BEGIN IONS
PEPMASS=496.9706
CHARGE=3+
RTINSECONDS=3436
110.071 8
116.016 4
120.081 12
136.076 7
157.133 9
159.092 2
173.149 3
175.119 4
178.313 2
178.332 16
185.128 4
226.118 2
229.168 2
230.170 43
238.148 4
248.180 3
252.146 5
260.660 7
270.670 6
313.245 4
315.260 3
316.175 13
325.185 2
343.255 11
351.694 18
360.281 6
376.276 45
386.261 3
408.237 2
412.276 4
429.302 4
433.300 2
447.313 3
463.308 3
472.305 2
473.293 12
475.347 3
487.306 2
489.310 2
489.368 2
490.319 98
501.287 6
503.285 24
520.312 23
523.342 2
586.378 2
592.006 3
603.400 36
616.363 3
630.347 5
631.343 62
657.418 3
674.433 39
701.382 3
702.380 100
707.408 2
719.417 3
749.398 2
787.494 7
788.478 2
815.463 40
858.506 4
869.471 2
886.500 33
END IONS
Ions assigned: b4 = 702.380, y2 = 490.319, b3 = 631.343, y1 = 376.276, cleaved tag = 230.170, b5 = 815.463, y4 = 674.433, y3 = 603.400, b6 = 886.500, b2 = 503.285, y2-NH3 = 473.293, b1 = 343.255, int(AL-CO) = 157.133, a6 = 858.506, int(AL) = 185.128, a1 = 315.260, y4-NH3 = 657.418, y3-NH3 = 586.378, b6-NH3 = 869.471, y2-H2O = 472.305
Putative peptide: [+229.1629]-LC[+57.0215]QALAINK[+229.1629]
Est. probability: 0.99
Elemental formula: C60[13C]8H119N15[15N]2O17S
Calculated mass: 1487.8900 Da
Share of listed intensity explained: 72%
Bond coverage: 8 of 8
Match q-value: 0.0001
Source protein: DNA-3-methyladenine glycosylase (MPG, P29372)
Residues: 221-229
Neutral mass: 1487.890 Da
Stretches of unproven order: none

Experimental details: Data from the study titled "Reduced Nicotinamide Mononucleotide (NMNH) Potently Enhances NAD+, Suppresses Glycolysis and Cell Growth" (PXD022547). Source organism: Homo sapiens. Sample conditions: material: cultured cells. Digestion was done with trypsin. MS2 spectra: HCD, acquired on Orbitrap Fusion Lumos.